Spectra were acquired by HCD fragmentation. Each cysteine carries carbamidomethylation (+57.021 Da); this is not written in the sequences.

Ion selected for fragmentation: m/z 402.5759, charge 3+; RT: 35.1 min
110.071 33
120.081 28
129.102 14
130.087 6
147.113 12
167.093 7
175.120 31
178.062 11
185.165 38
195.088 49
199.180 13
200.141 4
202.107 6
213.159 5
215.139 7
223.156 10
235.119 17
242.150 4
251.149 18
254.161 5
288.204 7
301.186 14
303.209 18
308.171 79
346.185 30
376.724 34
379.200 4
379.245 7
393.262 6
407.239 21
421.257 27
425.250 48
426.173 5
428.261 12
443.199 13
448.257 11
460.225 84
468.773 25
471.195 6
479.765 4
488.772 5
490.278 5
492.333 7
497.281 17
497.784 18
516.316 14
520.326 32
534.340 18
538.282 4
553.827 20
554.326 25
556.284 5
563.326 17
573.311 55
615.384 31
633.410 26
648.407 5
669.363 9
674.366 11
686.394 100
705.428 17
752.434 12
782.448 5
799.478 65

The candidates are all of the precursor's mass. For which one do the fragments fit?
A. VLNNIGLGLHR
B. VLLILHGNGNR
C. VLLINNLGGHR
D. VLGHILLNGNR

VLGHILLNGNR, listed as D. Series b and y, matched ions: 5 for A, 6 for B, 4 for C and 13 for D.

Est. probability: 0.99
Fragment annotation: 110.071 [H immonium] | 167.093 [internal-GH-CO] | 175.120 [y1] | 185.165 [a2] | 195.088 [internal-GH] | 213.159 [b2] | 223.156 [internal-HI-CO] | 251.149 [internal-HI] | 308.171 [internal-LGH] | 346.185 [y3] | 379.245 [a4] | 407.239 [b4] | 421.257 [internal-LGHI] | 443.199 [y4-NH3] | 460.225 [y4] | 468.773 [y8^2] | 488.772 [y9-NH3^2] | 492.333 [a5] | 497.281 [y9^2] | 497.784 [y9^2+i] | 520.326 [b5] | 553.827 [y10^2] | 554.326 [y10^2+i] | 556.284 [y5-NH3] | 573.311 [y5] | 633.410 [b6] | 669.363 [y6-NH3] | 686.394 [y6] | 782.448 [y7-NH3] | 799.478 [y7]